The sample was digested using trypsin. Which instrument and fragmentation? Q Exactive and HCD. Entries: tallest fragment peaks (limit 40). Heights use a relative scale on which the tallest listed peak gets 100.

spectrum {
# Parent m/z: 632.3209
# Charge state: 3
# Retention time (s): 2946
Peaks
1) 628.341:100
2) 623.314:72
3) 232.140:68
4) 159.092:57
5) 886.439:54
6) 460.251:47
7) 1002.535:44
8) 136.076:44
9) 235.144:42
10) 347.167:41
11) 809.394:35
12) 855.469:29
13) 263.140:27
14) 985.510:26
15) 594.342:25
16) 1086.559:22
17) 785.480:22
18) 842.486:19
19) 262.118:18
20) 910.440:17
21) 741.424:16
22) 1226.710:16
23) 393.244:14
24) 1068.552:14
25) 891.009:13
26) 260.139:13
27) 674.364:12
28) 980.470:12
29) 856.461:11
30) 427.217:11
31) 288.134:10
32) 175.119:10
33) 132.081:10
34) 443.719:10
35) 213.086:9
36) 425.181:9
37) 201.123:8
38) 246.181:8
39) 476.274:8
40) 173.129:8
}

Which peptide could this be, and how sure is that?
VTGRPYPDVTWYIN(deam)GR
Reliability: confident, 99%

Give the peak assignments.
175.119 y1 +R; 232.140 y2 +G; 347.167 y3 +N(deam); 460.251 y4 +I; 623.314 y5 +Y; 809.394 y6 +W; 910.440 y7 +T; 201.123 b2 +VT; 674.364 b6; 886.439 b8 +PD; 443.719 b8^2; 985.510 b9 +V; 1086.559 b10 +T; 1068.552 b10-H2O; 173.129 a2; 213.086 int PD; 260.139 int TW-CO; 288.134 int TW; 136.076 Y immonium; 159.092 W immonium

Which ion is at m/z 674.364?
Peak m/z 674.364 -> b6: the first 6 residues (VTGRPY), charge 1+.

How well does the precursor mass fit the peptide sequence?
The mass error is +1.9 ppm, as the calculated m/z is 632.3197.

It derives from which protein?
Titin (PSYICH_LOCUS13344, A0A9P0D1M7), residues 375 to 390.

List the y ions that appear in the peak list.
y1, y2, y3, y4, y5, y6 and y7.